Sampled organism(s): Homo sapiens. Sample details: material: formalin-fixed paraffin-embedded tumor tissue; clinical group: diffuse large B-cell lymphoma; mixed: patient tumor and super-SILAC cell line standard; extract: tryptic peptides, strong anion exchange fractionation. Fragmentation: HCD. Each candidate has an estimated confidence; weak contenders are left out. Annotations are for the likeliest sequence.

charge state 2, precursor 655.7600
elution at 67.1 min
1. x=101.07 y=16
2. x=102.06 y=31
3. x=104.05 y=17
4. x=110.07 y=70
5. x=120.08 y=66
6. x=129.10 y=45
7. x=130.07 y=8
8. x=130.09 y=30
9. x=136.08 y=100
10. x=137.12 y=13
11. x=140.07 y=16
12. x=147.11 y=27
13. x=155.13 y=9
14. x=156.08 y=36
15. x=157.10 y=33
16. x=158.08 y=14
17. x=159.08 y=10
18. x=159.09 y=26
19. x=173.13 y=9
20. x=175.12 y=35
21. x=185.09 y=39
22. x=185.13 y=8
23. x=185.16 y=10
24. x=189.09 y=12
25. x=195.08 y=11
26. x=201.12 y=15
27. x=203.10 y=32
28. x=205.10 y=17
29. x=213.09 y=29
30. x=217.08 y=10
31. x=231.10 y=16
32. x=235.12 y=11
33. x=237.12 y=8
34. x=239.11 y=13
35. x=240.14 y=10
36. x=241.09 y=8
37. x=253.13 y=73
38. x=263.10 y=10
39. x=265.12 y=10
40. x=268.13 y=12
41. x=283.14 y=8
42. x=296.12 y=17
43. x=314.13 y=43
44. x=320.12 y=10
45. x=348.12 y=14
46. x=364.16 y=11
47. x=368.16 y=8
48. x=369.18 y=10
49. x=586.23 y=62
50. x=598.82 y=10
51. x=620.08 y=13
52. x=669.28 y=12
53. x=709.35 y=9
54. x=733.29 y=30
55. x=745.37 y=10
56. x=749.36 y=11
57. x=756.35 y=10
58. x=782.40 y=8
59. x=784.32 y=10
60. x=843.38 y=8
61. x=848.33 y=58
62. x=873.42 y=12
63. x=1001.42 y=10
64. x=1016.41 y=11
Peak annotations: 156.08 -> y1, 253.13 -> y2, 586.23 -> y5, 733.29 -> y6, 848.33 -> y7, 231.10 -> b2, 235.12 -> y2-H2O, 364.16 -> y3-H2O, 784.32 -> y7-CH4SO, 1016.41 -> y9-CH4SO, 213.09 -> b2-H2O, 314.13 -> b3-H2O, 102.06 -> a1, 203.10 -> a2, 263.10 -> internal DF, 320.12 -> internal DFG, 348.12 -> internal TMD, 104.05 -> Imm-M, 110.07 -> Imm-H, 120.08 -> Imm-F
Likeliest peptide: ETTMDFGM[Oxidation]EPH (confidence 99%)
PTMs: oxidation on M8
Formula: C54H79N13O21S2
Calculated monoisotopic mass: 1309.4955 Da
Mass error: +7.6 ppm
Bond coverage: 6 of 10
Protein match: SLAM family member 8 (SLAMF8, Q9P0V8)
Residues: 167-177
Species: Homo sapiens
Measured neutral mass: 1309.505 Da